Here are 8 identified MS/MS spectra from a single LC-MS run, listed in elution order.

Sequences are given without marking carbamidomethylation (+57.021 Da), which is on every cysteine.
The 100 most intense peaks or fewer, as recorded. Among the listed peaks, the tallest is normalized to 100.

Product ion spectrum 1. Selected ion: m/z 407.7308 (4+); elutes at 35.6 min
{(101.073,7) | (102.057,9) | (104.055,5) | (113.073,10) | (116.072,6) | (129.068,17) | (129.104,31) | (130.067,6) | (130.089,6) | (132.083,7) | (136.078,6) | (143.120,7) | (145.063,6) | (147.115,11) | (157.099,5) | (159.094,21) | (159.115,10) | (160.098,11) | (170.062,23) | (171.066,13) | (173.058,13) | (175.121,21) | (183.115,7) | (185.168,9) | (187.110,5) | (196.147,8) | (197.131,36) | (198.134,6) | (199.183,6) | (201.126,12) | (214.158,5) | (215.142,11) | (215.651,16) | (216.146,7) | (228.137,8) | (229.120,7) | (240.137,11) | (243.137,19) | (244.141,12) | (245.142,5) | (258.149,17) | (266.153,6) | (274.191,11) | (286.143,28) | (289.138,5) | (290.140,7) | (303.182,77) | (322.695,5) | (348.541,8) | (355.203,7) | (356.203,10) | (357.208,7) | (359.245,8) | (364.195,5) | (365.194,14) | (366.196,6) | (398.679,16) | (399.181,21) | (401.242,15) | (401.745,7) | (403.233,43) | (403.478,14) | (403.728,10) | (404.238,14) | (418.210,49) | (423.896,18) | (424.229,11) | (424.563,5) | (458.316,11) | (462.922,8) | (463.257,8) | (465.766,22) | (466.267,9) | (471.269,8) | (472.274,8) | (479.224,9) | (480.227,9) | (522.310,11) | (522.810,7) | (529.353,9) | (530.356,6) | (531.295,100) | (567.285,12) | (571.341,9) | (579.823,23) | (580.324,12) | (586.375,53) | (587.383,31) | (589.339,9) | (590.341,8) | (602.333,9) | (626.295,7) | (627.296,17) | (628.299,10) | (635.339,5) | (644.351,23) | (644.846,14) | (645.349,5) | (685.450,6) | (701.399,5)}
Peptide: QIVEDLEKNEVRR, 0.90
PTMs: none
Molecular formula: C68H118N22O24
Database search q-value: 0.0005
Order taken from the database: Q1-I2, K8-E10, V11-R12
What each peak is:
| m/z | ion |
|---|---|
| 101.073 | a1+ |
| 102.057 | imm(E) |
| 175.121 | y1+ |
| 214.158 | a2+ |
| 215.651 | y3++ |
| 348.541 | y8+++ |
| 401.242 | y6++ |
| 401.745 | y6++ M+1 |
| 462.922 | y11+++ |
| 463.257 | y11+++ M+1 |
| 465.766 | y7++ |
| 466.267 | y7++ M+1 |
| 522.310 | y8++ |
| 522.810 | y8++ M+1 |
| 567.285 | b5-H2O+ |
| 579.823 | y9++ |
| 580.324 | y9++ M+1 |
| 635.339 | y10-H2O++ |
| 644.351 | y10++ |
| 644.846 | y10++ M+1 |
| 645.349 | y10++ M+2 |
Likely also present: DGLLDQR, 2+, precursor 408.72. Ions: b2+ 173.058, b3+ 286.143, y2+ 303.182, y3+ 418.210, y4+ 531.295, y6+ 701.399

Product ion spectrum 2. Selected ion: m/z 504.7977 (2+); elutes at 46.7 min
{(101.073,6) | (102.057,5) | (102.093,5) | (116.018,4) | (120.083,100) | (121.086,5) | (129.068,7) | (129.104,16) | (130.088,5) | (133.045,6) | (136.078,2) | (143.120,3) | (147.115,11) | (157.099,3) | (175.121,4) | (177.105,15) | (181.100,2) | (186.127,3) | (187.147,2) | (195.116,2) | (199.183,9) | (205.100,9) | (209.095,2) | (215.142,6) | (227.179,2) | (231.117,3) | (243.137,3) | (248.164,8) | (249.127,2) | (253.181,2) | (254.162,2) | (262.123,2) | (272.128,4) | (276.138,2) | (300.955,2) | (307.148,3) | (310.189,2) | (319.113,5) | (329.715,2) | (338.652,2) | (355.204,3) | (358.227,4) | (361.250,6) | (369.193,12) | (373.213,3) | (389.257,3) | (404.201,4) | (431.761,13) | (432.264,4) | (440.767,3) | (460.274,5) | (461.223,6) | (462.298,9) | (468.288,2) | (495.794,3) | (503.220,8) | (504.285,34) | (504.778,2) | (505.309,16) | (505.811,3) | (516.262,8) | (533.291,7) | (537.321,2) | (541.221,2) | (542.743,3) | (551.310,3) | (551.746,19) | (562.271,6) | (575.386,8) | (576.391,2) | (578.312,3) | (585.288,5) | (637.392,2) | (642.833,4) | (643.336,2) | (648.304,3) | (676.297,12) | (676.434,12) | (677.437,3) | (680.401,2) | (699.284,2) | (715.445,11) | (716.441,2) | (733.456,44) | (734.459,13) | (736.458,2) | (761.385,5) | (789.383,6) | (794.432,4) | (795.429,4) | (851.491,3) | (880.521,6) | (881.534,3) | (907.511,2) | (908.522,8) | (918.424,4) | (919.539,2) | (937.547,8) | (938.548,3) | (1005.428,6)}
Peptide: AGFGTLTLTK, 0.99
PTMs: none
Molecular formula: C46H77N11O14
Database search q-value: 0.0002
Order taken from the database: none
What each peak is:
| m/z | ion |
|---|---|
| 101.073 | a2+ |
| 120.083 | imm(F) |
| 121.086 | imm(F) M+1 |
| 129.068 | b2+ |
| 129.104 | y1-H2O+ |
| 130.088 | y1-NH3+ |
| 147.115 | y1+ |
| 177.105 | GF-CO internal |
| 187.147 | TL-CO internal |
| 205.100 | GF internal |
| 215.142 | TL internal |
| 248.164 | y2+ |
| 262.123 | GFG internal |
| 276.138 | b3+ |
| 329.715 | y6-H2O++ |
| 358.227 | y7-H2O++ |
| 361.250 | y3+ |
| 373.213 | GTLT internal |
| 431.761 | y8-H2O++ |
| 432.264 | y8-H2O++ M+1 |
| 440.767 | y8++ |
| 460.274 | y9-H2O++ |
| 462.298 | y4+ |
| 495.794 | precursor-H2O++ |
| 575.386 | y5+ |
| 576.391 | y5+ M+1 |
| 676.434 | y6+ |
| 677.437 | y6+ M+1 |
| 715.445 | y7-H2O+ |
| 733.456 | y7+ |
| 734.459 | y7+ M+1 |
| 880.521 | y8+ |
| 919.539 | y9-H2O+ |
| 937.547 | y9+ |
| 938.548 | y9+ M+1 |

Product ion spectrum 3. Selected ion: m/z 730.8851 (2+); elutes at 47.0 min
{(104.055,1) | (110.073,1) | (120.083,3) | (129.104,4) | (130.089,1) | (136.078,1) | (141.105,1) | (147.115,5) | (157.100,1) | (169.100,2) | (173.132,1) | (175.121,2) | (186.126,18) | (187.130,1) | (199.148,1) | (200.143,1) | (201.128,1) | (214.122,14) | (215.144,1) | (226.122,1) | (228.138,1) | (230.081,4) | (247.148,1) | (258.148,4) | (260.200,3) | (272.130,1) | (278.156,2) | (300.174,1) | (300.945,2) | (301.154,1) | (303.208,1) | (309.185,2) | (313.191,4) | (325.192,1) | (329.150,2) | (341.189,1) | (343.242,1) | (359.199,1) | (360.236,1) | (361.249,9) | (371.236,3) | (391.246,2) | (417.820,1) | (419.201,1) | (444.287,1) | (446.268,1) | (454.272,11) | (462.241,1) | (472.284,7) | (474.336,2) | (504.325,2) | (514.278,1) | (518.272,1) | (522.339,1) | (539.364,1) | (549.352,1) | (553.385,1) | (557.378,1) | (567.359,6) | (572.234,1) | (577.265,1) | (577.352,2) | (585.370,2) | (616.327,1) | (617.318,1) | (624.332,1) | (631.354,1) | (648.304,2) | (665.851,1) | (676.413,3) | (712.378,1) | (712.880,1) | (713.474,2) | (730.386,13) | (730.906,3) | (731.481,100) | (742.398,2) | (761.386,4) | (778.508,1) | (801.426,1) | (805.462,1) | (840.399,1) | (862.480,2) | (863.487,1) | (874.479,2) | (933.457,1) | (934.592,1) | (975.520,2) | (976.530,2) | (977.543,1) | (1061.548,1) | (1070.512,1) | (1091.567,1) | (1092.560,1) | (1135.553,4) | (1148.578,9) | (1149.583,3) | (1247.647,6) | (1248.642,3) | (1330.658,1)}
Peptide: NVVGDNGEVSVLMK, 0.99
PTMs: none
Molecular formula: C61H105N17O22S
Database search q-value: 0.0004
Order taken from the database: N1-V2, G4-N6, V9-V11
What each peak is:
| m/z | ion |
|---|---|
| 104.055 | imm(M) |
| 129.104 | y1-H2O+ |
| 130.089 | y1-NH3+ |
| 147.115 | y1+ |
| 186.126 | a2+ |
| 187.130 | a2+ M+1 |
| 214.122 | b2+ |
| 272.130 | VGD internal |
| 278.156 | y2+ |
| 313.191 | b3+ |
| 391.246 | y3+ |
| 624.332 | y12++ |
| 676.413 | y6+ |
| 805.462 | y7+ |
| 862.480 | y8+ |
| 863.487 | y8+ M+1 |
| 1148.578 | y11+ |
| 1149.583 | y11+ M+1 |
| 1247.647 | y12+ |
| 1248.642 | y12+ M+1 |

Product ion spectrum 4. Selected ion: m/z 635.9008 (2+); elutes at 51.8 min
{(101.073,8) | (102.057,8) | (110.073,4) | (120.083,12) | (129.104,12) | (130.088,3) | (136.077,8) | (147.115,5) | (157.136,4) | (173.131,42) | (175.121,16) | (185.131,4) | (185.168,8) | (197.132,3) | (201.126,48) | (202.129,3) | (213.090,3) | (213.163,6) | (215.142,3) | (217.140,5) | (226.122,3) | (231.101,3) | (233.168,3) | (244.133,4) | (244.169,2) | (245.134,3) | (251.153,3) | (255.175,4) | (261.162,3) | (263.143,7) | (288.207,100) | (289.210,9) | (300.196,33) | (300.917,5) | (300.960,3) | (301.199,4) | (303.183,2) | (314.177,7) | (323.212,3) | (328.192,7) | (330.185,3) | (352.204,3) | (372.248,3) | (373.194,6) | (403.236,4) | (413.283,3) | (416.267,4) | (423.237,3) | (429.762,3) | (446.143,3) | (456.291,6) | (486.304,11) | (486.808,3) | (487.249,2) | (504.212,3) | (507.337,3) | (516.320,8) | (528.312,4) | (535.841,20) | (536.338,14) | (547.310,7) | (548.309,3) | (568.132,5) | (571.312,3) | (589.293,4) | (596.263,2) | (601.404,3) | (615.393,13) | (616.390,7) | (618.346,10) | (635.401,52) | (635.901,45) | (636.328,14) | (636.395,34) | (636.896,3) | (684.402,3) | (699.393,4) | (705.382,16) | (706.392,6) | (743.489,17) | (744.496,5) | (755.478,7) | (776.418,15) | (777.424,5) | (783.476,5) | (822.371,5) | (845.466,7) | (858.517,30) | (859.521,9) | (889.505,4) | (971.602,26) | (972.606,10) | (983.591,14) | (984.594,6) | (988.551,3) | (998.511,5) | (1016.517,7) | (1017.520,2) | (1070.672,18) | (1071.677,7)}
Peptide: SIVLDKVIDLR, 0.99
PTMs: none
Molecular formula: C57H103N15O17
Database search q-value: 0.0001
Order taken from the database: S1-I2
What each peak is:
| m/z | ion |
|---|---|
| 173.131 | a2+ |
| 175.121 | y1+ |
| 185.168 | IV-CO internal |
| 201.126 | b2+ |
| 202.129 | b2+ M+1 |
| 213.163 | IV internal |
| 244.133 | DK internal |
| 288.207 | y2+ |
| 289.210 | y2+ M+1 |
| 300.196 | b3+ |
| 301.199 | b3+ M+1 |
| 328.192 | VLD internal |
| 372.248 | y6++ |
| 403.236 | y3+ |
| 413.283 | b4+ |
| 429.762 | y7++ |
| 456.291 | VLDK internal |
| 486.304 | y8++ |
| 486.808 | y8++ M+1 |
| 516.320 | y4+ |
| 528.312 | b5+ |
| 535.841 | y9++ |
| 536.338 | y9++ M+1 |
| 615.393 | y5+ |
| 635.901 | precursor++ |
| 743.489 | y6+ |
| 744.496 | y6+ M+1 |
| 755.478 | b7+ |
| 858.517 | y7+ |
| 859.521 | y7+ M+1 |
| 971.602 | y8+ |
| 972.606 | y8+ M+1 |
| 983.591 | b9+ |
| 984.594 | b9+ M+1 |
| 1070.672 | y9+ |
| 1071.677 | y9+ M+1 |
Likely also present: LTHLAYSTEIASAMLQR, 3+, precursor 635.68. Ions: b2+ 215.142, y2+ 303.183, b3+ 352.204, y3+ 416.267, y4+ 547.310, y5+ 618.346, b6+ 699.393, y6+ 705.382, y7+ 776.418, y8+ 889.505, b9+ 1016.517

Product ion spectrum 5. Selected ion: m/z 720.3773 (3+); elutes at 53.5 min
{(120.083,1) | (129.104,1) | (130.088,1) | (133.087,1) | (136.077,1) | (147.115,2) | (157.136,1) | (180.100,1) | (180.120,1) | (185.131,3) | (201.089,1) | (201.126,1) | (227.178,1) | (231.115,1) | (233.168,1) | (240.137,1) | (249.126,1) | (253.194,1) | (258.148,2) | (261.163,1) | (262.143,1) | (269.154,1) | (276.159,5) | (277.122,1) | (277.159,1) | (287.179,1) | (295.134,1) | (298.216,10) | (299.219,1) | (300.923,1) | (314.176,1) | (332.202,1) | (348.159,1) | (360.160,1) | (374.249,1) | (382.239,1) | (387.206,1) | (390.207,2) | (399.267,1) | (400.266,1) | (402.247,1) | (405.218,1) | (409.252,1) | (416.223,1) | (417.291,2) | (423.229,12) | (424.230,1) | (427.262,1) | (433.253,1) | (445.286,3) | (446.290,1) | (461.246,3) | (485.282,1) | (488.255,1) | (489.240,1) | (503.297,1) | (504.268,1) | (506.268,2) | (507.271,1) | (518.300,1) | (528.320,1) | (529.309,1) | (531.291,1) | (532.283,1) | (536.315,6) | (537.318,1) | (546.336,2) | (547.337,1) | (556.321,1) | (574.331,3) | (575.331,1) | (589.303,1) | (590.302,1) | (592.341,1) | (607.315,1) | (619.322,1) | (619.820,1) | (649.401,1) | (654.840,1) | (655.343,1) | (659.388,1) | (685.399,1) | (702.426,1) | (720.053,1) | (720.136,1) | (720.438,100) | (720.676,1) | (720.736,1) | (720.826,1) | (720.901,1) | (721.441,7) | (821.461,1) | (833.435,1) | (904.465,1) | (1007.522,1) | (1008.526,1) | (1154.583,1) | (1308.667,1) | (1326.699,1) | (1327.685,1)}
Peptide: ISLHIQEGEFTAIMGPSGSGK, 0.90
PTMs: none
Molecular formula: C94H151N25O31S
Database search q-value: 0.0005
Order taken from the database: I1-S2, L3-E7, G8-E9, I13-M14, P16-G20
What each peak is:
| m/z | ion |
|---|---|
| 120.083 | imm(F) |
| 129.104 | y1-H2O+ |
| 130.088 | y1-NH3+ |
| 147.115 | y1+ |
| 201.126 | b2+ |
| 433.253 | b4-H2O+ |
| 504.268 | b9++ |
| 532.283 | y6+ |
| 589.303 | y7+ |
| 590.302 | y7+ M+1 |
| 619.322 | b11-H2O++ |
| 619.820 | b11-H2O++ M+1 |
| 654.840 | b12-H2O++ |
| 655.343 | b12-H2O++ M+1 |
| 821.461 | b7+ |
| 833.435 | y9+ |
| 904.465 | y10+ |
| 1007.522 | b9+ |
| 1008.526 | b9+ M+1 |
| 1154.583 | b10+ |
| 1308.667 | b12-H2O+ |
| 1326.699 | b12+ |

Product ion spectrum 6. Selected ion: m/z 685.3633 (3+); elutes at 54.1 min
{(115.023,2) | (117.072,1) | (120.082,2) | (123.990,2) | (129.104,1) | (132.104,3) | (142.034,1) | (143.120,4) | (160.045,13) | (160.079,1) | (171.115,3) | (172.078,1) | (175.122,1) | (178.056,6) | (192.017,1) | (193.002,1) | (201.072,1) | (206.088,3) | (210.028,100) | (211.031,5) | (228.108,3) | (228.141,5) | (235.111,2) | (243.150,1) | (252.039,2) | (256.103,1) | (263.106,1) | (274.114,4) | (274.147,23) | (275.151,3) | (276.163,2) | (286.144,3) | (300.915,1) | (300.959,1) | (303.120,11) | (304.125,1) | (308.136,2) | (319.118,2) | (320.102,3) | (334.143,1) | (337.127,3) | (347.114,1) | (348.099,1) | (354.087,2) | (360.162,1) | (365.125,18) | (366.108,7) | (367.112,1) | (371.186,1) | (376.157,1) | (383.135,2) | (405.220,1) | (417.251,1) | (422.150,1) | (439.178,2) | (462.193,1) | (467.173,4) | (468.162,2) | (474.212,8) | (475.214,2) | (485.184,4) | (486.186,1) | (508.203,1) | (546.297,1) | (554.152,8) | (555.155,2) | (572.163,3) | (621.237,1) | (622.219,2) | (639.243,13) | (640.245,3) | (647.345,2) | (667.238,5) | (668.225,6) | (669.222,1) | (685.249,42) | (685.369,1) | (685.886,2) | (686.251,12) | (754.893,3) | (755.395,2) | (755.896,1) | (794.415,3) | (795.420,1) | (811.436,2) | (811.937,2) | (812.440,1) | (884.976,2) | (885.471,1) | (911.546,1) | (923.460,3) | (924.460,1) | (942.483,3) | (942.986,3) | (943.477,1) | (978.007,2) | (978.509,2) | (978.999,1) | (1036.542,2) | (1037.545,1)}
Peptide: VADFLTENKLEFTEIER, 0.90
PTMs: none
Molecular formula: C92H144N22O31
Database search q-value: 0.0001
Order taken from the database: E7-K9, F12-T13, I15-E16
What each peak is:
| m/z | ion |
|---|---|
| 120.082 | imm(F) |
| 143.120 | a2+ |
| 171.115 | b2+ |
| 175.122 | y1+ |
| 286.144 | b3+ |
| 417.251 | y3+ |
| 546.297 | b5+ |
| 647.345 | b6+ |
| 754.893 | b13++ |
| 755.395 | b13++ M+1 |
| 755.896 | b13++ M+2 |
| 794.415 | y6+ |
| 795.420 | y6+ M+1 |
| 811.436 | y13++ |
| 811.937 | y13++ M+1 |
| 812.440 | y13++ M+2 |
| 884.976 | y14++ |
| 885.471 | y14++ M+1 |
| 923.460 | y7+ |
| 924.460 | y7+ M+1 |
| 942.483 | y15++ |
| 942.986 | y15++ M+1 |
| 978.007 | y16++ |
| 978.509 | y16++ M+1 |
| 1036.542 | y8+ |
| 1037.545 | y8+ M+1 |

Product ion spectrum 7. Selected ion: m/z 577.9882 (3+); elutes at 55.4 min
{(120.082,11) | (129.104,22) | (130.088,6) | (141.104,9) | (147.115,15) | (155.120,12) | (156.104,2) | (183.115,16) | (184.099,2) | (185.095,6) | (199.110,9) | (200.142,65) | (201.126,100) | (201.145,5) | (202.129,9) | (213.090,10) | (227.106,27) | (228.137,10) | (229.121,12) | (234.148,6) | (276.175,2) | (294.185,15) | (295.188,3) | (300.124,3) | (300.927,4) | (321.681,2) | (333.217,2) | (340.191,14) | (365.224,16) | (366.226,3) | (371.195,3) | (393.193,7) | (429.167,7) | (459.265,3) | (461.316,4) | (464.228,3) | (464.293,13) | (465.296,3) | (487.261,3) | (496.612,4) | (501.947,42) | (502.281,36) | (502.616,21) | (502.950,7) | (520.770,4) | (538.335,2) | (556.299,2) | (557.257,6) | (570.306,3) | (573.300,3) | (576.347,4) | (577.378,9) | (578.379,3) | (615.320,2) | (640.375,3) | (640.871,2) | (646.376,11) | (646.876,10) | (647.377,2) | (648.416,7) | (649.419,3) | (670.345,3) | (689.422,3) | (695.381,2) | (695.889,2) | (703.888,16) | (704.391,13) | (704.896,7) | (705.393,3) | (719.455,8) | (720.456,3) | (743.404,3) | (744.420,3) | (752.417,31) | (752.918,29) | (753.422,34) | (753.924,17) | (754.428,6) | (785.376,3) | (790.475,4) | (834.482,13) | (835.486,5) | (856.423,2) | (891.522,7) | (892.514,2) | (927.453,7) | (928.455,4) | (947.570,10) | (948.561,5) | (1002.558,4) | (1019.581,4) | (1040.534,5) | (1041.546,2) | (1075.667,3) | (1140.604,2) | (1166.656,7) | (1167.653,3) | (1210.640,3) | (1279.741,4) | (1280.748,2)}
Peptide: DLPDSEKLDAAIVAFK, 0.99
PTMs: none
Molecular formula: C78H126N18O26
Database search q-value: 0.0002
Order taken from the database: D1-L2, S5-E6, A11-I12
What each peak is:
| m/z | ion |
|---|---|
| 120.082 | imm(F) |
| 129.104 | y1-H2O+ |
| 130.088 | y1-NH3+ |
| 147.115 | y1+ |
| 183.115 | y3++ |
| 185.095 | PD-CO internal |
| 201.126 | a2+ |
| 202.129 | a2+ M+1 |
| 213.090 | PD internal |
| 229.121 | b2+ |
| 276.175 | y2-H2O+ |
| 294.185 | y2+ |
| 295.188 | y2+ M+1 |
| 300.124 | PDS internal |
| 365.224 | y3+ |
| 366.226 | y3+ M+1 |
| 371.195 | LDAA internal |
| 393.193 | b7++ |
| 429.167 | PDSE internal |
| 464.293 | y4+ |
| 465.296 | y4+ M+1 |
| 501.947 | y14+++ |
| 502.281 | y14+++ M+1 |
| 502.616 | y14+++ M+2 |
| 502.950 | y14+++ M+3 |
| 538.335 | y10++ |
| 646.376 | y12++ |
| 646.876 | y12++ M+1 |
| 647.377 | y12++ M+2 |
| 648.416 | y6+ |
| 649.419 | y6+ M+1 |
| 670.345 | PDSEKL internal |
| 695.381 | y13-NH3++ |
| 695.889 | y13-NH3++ M+1 |
| 703.888 | y13++ |
| 704.391 | y13++ M+1 |
| 704.896 | y13++ M+2 |
| 705.393 | y13++ M+3 |
| 719.455 | y7+ |
| 720.456 | y7+ M+1 |
| 743.404 | y14-H2O++ |
| 752.417 | y14++ |
| 752.918 | y14++ M+1 |
| 753.422 | y14++ M+2 |
| 753.924 | y14++ M+3 |
| 785.376 | b7+ |
| 834.482 | y8+ |
| 835.486 | y8+ M+1 |
| 947.570 | y9+ |
| 1075.667 | y10+ |
Likely also present: NIPEIFQTTIDKVSK, 3+, precursor 578.33. Ions: b2+ 228.137, y2+ 234.148, y3+ 333.217, y4+ 461.316, y5+ 576.347, y7+ 790.475, y8+ 891.522, y9+ 1019.581, y10+ 1166.656, y11+ 1279.741

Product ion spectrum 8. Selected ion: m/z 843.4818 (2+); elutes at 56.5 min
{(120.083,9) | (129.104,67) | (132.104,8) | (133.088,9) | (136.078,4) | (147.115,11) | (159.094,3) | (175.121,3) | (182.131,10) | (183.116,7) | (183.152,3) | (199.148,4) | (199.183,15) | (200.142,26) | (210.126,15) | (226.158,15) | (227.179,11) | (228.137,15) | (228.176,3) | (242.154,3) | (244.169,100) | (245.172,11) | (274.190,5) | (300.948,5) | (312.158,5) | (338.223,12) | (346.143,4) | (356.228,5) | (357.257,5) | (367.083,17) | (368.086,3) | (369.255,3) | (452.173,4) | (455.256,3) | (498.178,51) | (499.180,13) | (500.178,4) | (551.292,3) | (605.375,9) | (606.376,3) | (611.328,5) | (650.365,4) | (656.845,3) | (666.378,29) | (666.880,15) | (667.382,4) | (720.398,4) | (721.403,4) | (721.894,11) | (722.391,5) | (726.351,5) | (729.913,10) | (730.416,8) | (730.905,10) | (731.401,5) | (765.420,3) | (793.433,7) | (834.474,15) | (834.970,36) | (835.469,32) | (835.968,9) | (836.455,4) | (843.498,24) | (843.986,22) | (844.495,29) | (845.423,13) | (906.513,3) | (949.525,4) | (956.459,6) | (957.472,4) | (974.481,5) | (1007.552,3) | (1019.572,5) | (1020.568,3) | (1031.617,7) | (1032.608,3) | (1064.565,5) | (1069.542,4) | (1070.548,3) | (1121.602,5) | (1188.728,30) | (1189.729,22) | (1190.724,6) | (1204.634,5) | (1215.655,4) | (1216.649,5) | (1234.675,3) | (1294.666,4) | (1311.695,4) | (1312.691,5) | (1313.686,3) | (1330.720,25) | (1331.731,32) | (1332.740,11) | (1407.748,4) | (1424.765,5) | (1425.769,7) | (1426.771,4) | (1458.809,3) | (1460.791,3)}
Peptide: QVKPDVWIDFTIPK, 0.99
PTMs: none
Molecular formula: C81H124N18O21
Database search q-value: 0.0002
Order taken from the database: Q1-V2, P4-V6, W7-I8, F10-T11
What each peak is:
| m/z | ion |
|---|---|
| 120.083 | imm(F) |
| 129.104 | y1-H2O+ |
| 147.115 | y1+ |
| 159.094 | imm(W) |
| 200.142 | a2+ |
| 210.126 | b2-H2O+ |
| 226.158 | y2-H2O+ |
| 228.137 | b2+ |
| 244.169 | y2+ |
| 245.172 | y2+ M+1 |
| 312.158 | PDV internal |
| 338.223 | b3-H2O+ |
| 356.228 | b3+ |
| 357.257 | y3+ |
| 551.292 | b5-NH3+ |
| 605.375 | y5+ |
| 606.376 | y5+ M+1 |
| 611.328 | PDVWI internal |
| 650.365 | b6-NH3+ |
| 656.845 | b11-NH3++ |
| 720.398 | y6+ |
| 721.403 | y12-NH3++ |
| 721.894 | b12++ |
| 722.391 | b12++ M+1 |
| 726.351 | PDVWID internal |
| 729.913 | y12++ |
| 730.416 | y12++ M+1 |
| 834.474 | precursor-H2O++ |
| 834.970 | precursor-NH3++ |
| 835.469 | precursor-NH3++ M+1 |
| 835.968 | precursor-NH3++ M+2 |
| 836.455 | b7-NH3+ |
| 949.525 | b8-NH3+ |
| 1019.572 | y8+ |
| 1020.568 | y8+ M+1 |
| 1064.565 | b9-NH3+ |
| 1215.655 | y10-H2O+ |
| 1216.649 | y10-NH3+ |
| 1311.695 | b11-H2O+ |
| 1312.691 | y11-H2O+ |
| 1313.686 | y11-H2O+ M+1 |
| 1330.720 | y11+ |
| 1331.731 | y11+ M+1 |
| 1332.740 | y11+ M+2 |
| 1424.765 | b12-H2O+ |
| 1425.769 | b12-NH3+ |
| 1426.771 | b12-NH3+ M+1 |
| 1458.809 | y12+ |
Likely also present: LIEPLNTLFKDEVR, 2+, precursor 843.99. Ions: y1+ 175.121, b2+ 227.179, y2+ 274.190, y6+ 793.433, y7+ 906.513, y9+ 1121.602, y12+ 1460.791

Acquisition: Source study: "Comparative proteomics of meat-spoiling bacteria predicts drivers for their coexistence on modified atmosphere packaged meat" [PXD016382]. Sample details: material: bacterial cells; medium: meat simulation medium; time: exponential growth phase. The sample was digested using trypsin. For these measurements the instrument was Q Exactive HF-X and fragmentation was done by HCD.